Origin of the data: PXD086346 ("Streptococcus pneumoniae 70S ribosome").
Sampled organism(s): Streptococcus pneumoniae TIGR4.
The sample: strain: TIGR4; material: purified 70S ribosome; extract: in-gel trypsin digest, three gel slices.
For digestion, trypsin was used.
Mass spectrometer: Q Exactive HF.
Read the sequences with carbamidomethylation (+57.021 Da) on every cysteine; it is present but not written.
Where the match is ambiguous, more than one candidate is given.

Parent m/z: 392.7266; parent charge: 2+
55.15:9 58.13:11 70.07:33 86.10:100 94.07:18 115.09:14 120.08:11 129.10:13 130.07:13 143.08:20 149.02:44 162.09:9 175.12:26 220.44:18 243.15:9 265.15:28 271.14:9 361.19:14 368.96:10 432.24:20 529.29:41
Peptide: AALPAWR 95%
Mods: none; Chemical formula: C37H57N11O8; Precursor error: -0.7 ppm; Explained intensity: 59%; Bonds covered: 4 of 6; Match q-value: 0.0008; Protein match: NADP-dependent glyceraldehyde-3-phosphate dehydrogenase (gapN, A0A0H2UQ00); Species: Streptococcus pneumoniae; Neutral mass: 783.439 Da
Ion assignments: {"immonium L/I": 86.10, "y4": 529.29, "immonium P": 70.07, "y4++": 265.15, "y1": 175.12, "b2": 143.08, "y2": 361.19, "a2": 115.09}